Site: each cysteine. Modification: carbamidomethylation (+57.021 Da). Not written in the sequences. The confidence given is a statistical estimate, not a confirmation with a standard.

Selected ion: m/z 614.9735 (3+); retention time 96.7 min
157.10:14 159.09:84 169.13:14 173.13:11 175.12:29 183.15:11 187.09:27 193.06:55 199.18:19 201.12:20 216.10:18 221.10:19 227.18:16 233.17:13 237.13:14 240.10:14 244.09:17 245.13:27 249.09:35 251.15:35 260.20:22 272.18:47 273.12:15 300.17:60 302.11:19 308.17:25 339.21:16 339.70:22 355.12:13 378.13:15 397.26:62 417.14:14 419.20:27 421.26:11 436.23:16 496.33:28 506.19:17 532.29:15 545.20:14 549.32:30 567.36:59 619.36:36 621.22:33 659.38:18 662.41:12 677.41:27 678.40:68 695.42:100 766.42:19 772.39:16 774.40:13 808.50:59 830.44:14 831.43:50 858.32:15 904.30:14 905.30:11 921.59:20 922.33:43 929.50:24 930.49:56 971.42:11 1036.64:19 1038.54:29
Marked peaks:
y2: 260.20
y3: 397.26
y4: 496.33
y5: 567.36
y6: 695.42
y7: 808.50
y8: 921.59
b2: 249.09
b3: 378.13
b4: 506.19
b5: 621.22
b7: 922.33
y6-NH3: 678.40
y6-NH3++: 339.70
b7-CH4SO: 858.32
b7-NH3: 905.30
b8-CH4SO: 971.42
a2: 221.10
internal LI-CO: 199.18
internal QD-CO: 216.10
internal LI: 227.18
internal VH: 237.13
internal QD: 244.09
internal HL: 251.15
internal DW: 302.11
internal AVH: 308.17
internal AVHL: 421.26
internal QAVH: 436.23
internal QDWD: 545.20
immonium W: 159.09
Call: M[+15.9949]TEQDWDLIQAVHLK
How sure: secure, 99%
Competing matches: n/a
Calculated monoisotopic mass: 1841.8982 Da; Intensity explained: 53%; Backbone bonds with an ion: 11 of 14; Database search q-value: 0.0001; Species: Bombyx mori; Observed mass: 1841.899 Da; Stretches of unproven order: M1-T2, W6-D7, L14-K15

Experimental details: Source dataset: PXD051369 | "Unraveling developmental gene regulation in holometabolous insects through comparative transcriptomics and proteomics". Sample organism: Bombyx mori. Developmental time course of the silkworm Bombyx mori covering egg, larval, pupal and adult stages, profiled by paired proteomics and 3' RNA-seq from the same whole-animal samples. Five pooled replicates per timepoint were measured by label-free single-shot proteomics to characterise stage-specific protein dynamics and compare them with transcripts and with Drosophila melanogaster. Recorded for this sample: material: whole animal; time: egg, freshly laid (white); stage: egg. Digestion of the proteins employed trypsin. Setup: Orbitrap Exploris 480, HCD.